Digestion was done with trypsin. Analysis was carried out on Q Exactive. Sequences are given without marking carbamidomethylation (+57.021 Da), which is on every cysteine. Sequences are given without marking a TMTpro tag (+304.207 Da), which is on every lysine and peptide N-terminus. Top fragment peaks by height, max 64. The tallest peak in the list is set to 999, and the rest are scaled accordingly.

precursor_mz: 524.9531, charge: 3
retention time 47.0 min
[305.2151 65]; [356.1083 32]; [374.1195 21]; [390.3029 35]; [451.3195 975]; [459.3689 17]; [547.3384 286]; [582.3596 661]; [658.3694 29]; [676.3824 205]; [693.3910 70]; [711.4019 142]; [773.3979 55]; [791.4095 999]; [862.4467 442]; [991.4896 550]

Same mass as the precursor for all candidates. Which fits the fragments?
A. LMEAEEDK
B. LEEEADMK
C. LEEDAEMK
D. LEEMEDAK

C (LEEDAEMK). A count of matched b and y ions gives 1 for A, 5 for B, 8 for C and 3 for D.

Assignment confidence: almost certain, 99%
Peak assignments: 305.2151 = cleaved tag, 356.1083 = int EED-18, 374.1195 = int EED, 390.3029 = a1, 451.3195 = y1, 547.3384 = b2, 582.3596 = y2, 658.3694 = b3-18, 676.3824 = b3, 693.3910 = y3-18, 711.4019 = y3, 773.3979 = b4-18, 791.4095 = b4, 862.4467 = b5, 991.4896 = b6